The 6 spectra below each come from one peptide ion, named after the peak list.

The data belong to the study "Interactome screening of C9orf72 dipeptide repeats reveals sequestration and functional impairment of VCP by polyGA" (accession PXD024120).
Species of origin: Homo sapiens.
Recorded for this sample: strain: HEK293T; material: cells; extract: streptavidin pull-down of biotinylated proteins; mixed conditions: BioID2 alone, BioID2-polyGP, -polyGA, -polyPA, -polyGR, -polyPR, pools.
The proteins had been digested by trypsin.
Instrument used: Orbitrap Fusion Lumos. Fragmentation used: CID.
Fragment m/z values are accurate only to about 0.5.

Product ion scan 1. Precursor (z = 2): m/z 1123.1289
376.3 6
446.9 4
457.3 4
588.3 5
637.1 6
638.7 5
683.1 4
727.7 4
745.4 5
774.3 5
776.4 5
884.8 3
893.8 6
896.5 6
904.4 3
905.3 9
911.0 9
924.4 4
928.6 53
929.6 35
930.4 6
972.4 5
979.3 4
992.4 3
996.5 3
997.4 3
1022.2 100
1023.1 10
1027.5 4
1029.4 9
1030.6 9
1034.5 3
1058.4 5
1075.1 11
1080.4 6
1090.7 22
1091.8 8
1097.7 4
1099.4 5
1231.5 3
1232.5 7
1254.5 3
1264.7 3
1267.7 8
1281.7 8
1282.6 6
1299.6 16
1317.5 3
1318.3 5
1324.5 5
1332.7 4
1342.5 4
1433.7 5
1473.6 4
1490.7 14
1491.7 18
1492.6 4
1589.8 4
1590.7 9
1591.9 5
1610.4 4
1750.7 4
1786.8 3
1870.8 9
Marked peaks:
m/z 376.3: y1
m/z 928.6: y7
m/z 1231.5: y10
m/z 1332.7: y11
m/z 1433.7: y12
m/z 1490.7: y13
m/z 1589.8: y14
m/z 1317.5: b14
m/z 996.5: b11-H2O
m/z 1299.6: b14-H2O
m/z 1029.4: y8 or y19++
m/z 929.6: y7 isotope
Peptide call: TSSLAPVVGTTTTTPSPSAIK(+229.16)
Confidence: 90%
Mods: a TMT 6/10/11-plex tag on K21
Calculated mass: 2244.2416 Da
Precursor mass error: +0.7 ppm
From protein: Proline-rich protein PRCC (PRCC, Q92733)
Protein positions: 226-246

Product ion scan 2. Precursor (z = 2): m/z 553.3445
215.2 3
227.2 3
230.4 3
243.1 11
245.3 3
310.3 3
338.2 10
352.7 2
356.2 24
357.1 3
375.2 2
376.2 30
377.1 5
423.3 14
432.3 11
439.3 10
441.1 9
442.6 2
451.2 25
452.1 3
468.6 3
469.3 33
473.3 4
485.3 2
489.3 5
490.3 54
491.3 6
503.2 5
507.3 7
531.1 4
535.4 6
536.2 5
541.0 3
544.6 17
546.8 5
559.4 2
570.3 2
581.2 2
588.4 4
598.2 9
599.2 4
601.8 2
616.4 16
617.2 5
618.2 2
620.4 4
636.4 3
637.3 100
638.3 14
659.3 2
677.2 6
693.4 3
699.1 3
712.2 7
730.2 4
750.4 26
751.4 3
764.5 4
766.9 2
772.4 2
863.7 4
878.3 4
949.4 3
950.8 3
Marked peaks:
m/z 376.2: y1
m/z 490.3: y2
m/z 637.3: y3
m/z 750.4: y4
m/z 432.3: y5++
m/z 243.1: b2
m/z 356.2: b3
m/z 469.3: b4
m/z 616.4: b5
m/z 473.3: y2-NH3
m/z 620.4: y3-NH3
m/z 338.2: b3-H2O
m/z 451.2: b4-H2O
m/z 598.2: b5-H2O
m/z 588.4: a5
m/z 544.6: prec-H2O++
m/z 357.1: b3 isotope
m/z 377.1: y1 isotope
m/z 452.1: b4-H2O isotope
m/z 491.3: y2 isotope
m/z 599.2: b5-H2O isotope
m/z 617.2: b5 isotope
m/z 638.3: y3 isotope
m/z 751.4: y4 isotope
Peptide call: ELLIFNK(+229.16)
Confidence: 99%
Mods: a TMT 6/10/11-plex tag on K7
Calculated mass: 1104.6746 Da
Precursor mass error: -0.1 ppm
From protein: Poly [ADP-ribose] polymerase 1 (PARP1, P09874)
Protein positions: 263-269

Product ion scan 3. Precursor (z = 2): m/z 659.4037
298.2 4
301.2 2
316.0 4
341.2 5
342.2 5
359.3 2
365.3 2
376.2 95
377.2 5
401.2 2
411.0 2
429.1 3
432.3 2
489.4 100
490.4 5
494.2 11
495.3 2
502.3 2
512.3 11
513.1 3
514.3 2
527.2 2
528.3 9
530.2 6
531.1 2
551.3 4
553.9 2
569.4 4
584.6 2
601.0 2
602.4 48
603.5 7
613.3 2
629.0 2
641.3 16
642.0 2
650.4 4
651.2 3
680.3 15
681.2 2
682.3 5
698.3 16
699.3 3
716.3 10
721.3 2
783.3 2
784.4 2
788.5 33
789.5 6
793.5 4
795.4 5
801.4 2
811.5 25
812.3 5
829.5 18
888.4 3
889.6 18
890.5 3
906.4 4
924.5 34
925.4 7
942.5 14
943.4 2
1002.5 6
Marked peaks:
m/z 376.2: y1
m/z 489.4: y2
m/z 602.4: y3
m/z 788.5: y4
m/z 889.6: y5
m/z 1002.5: y6
m/z 316.0: b3
m/z 429.1: b4
m/z 530.2: b5
m/z 716.3: b6
m/z 829.5: b7
m/z 942.5: b8
m/z 298.2: b3-H2O
m/z 512.3: b5-H2O
m/z 698.3: b6-H2O
m/z 811.5: b7-H2O
m/z 924.5: b8-H2O
m/z 650.4: prec-H2O++
m/z 377.2: y1 isotope
m/z 490.4: y2 isotope
m/z 513.1: b5-H2O isotope
m/z 531.1: b5 isotope
m/z 603.5: y3 isotope
m/z 699.3: b6-H2O isotope
m/z 789.5: y4 isotope
m/z 812.3: b7-H2O isotope
m/z 890.5: y5 isotope
m/z 925.4: b8-H2O isotope
m/z 943.4: b8 isotope
Peptide call: ESVLTWLLK(+229.16)
Confidence: 99%
Mods: a TMT 6/10/11-plex tag on K9
Calculated mass: 1316.7907 Da
Precursor mass error: +1.6 ppm
From protein: Kinesin-like protein KIF14 (KIF14, Q15058)
Protein positions: 655-663

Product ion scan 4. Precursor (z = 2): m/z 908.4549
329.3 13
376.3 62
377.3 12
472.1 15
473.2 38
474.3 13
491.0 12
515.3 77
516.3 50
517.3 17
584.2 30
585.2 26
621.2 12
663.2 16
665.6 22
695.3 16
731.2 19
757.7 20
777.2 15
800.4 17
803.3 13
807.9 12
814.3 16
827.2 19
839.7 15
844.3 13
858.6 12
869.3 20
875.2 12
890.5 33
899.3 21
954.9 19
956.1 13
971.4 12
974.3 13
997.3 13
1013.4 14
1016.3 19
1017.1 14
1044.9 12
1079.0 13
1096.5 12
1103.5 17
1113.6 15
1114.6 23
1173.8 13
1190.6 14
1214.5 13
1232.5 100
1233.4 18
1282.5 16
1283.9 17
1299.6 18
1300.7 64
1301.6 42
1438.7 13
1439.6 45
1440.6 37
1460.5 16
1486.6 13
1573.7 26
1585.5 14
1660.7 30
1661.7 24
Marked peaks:
m/z 584.2: y5
m/z 1016.3: y9
m/z 472.1: b2
m/z 1103.5: b9
m/z 1232.5: b10
m/z 1460.5: b12
m/z 1573.7: b13
m/z 1660.7: b14
m/z 695.3: y6-H2O
m/z 869.3: b7-H2O
m/z 1214.5: b10-H2O
m/z 800.4: b6 or y7
m/z 899.3: prec-H2O++
m/z 1017.1: y9 isotope
m/z 1233.4: b10 isotope
m/z 1661.7: b14 isotope
Peptide call: (+229.16)-EIIGGTSESEPMLSH
Confidence: 99%
Mods: a TMT 6/10/11-plex tag on the N-terminus
Calculated mass: 1814.8923 Da
Precursor mass error: +1.6 ppm
From protein: ORC ubiquitin ligase 1 (OBI1, Q5W0B1)
Protein positions: 67-81

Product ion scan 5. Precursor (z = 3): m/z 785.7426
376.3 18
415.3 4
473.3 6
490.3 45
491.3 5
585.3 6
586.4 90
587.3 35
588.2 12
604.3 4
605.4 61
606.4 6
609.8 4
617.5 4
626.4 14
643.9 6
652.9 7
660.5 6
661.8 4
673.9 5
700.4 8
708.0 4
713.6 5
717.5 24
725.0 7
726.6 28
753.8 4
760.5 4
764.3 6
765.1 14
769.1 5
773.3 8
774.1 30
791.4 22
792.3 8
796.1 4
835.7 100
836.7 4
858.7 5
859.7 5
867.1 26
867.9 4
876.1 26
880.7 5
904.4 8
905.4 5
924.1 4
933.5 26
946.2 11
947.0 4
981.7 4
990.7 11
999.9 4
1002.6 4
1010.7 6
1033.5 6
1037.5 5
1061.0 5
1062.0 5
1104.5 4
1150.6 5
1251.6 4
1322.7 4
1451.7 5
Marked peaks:
m/z 376.3: y1
m/z 490.3: y2
m/z 605.4: y3
m/z 791.4: y4
m/z 904.4: y5
m/z 1104.5: y7
m/z 1037.5: b10
m/z 1150.6: b11
m/z 1251.6: b12
m/z 626.4: b12++
m/z 1322.7: b13
m/z 661.8: b13++
m/z 1451.7: b14
m/z 726.6: b14++
m/z 876.1: b16++
m/z 933.5: b17++
m/z 990.7: b18++
m/z 473.3: y2-NH3
m/z 717.5: b14-H2O++
m/z 774.1: b15-H2O++
m/z 867.1: b16-H2O++
m/z 491.3: y2 isotope
m/z 606.4: y3 isotope
m/z 792.3: y4 isotope
m/z 905.4: y5 isotope
Peptide call: SIQTPQSHGTLTAELWDNK(+229.16)
Confidence: 99%
Mods: a TMT 6/10/11-plex tag on K19
Calculated mass: 2354.2069 Da
Precursor mass error: -0.4 ppm
From protein: Protein PRRC2C (PRRC2C, Q9Y520)
Protein positions: 1977-1995

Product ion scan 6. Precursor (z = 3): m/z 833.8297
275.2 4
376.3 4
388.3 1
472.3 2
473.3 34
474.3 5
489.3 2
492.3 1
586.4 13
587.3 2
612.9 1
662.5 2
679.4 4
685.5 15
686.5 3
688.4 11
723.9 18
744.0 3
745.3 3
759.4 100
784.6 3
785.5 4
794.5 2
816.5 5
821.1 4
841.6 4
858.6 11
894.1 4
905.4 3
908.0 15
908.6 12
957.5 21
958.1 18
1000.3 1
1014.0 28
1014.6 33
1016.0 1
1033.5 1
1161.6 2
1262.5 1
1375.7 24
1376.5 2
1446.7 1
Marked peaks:
m/z 376.3: y1
m/z 473.3: y2
m/z 586.4: y3
m/z 685.5: y4
m/z 784.6: y5
m/z 841.6: y6
m/z 744.0: b11++
m/z 858.6: b14++
m/z 908.0: b15++
m/z 957.5: b16++
m/z 1014.6: b17++
m/z 785.5: b12-H2O++
m/z 821.1: b13-H2O++
m/z 474.3: y2 isotope
m/z 587.3: y3 isotope
m/z 686.5: y4 isotope
Peptide call: (+229.16)-VHLEGIFQAVYTAGVVLPK(+229.16)
Confidence: 99%
Mods: a TMT 6/10/11-plex tag on the N-terminus and a TMT 6/10/11-plex tag on K19
Calculated mass: 2498.4667 Da
Precursor mass error: +0.2 ppm
From protein: Glycylpeptide N-tetradecanoyltransferase 1 (NMT1, P30419)
Protein positions: 271-289